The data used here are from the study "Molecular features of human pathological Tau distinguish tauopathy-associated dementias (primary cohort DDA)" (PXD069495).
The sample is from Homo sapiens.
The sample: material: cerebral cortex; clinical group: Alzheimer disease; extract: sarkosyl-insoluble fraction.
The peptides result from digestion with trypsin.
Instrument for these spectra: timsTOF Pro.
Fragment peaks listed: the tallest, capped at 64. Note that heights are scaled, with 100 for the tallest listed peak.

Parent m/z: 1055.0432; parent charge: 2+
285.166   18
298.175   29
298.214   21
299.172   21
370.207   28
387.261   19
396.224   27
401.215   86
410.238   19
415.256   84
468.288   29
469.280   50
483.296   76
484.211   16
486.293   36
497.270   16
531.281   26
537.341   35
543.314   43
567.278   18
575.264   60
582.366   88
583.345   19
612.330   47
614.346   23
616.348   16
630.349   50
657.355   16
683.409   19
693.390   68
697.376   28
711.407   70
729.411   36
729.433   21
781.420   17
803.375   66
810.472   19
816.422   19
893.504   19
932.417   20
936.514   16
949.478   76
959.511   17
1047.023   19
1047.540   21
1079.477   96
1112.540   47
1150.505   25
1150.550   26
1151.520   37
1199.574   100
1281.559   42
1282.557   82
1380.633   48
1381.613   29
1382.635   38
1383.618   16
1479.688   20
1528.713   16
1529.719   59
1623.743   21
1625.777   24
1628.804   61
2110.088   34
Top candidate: TTLVAGSVVMAFEEVC(pam)PER (highly likely, 90%)
Calculated mass: 2108.0282 Da
Error: +20.7 ppm
Matched intensity: 40%
Bonds covered: 12 of 18
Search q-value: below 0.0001
From protein: AP-3 complex subunit beta-2 (AP3B2, Q13367)
Protein positions: 195-213
Protein's organism: Homo sapiens
Measured neutral mass: 2108.072 Da
Order taken from the database: T1-V4, E14-V15, P17-R19
Peak labels: 401.215 (y3) | 575.264 (y4) | 803.375 (y6) | 932.417 (y7) | 1079.477 (y8) | 1150.505 (y9) | 1281.559 (y10) | 1380.633 (y11) | 1479.688 (y12) | 1623.743 (y14) | 415.256 (b4) | 486.293 (b5) | 543.314 (b6) | 630.349 (b7) | 729.411 (b8) | 959.511 (b10) | 298.175 (b3-H2O) | 468.288 (b5-H2O) | 612.330 (b7-H2O) | 711.407 (b8-H2O) | 810.472 (b9-H2O) | 387.261 (a4)
Probable co-eluting peptide: IALNAVDTISYGEFQFPPK [z=2] - 298.214 (b3) | 483.296 (b5) | 582.366 (b6) | 616.348 (y5) | 949.478 (y8) | 1112.540 (y9) | 1199.574 (y10)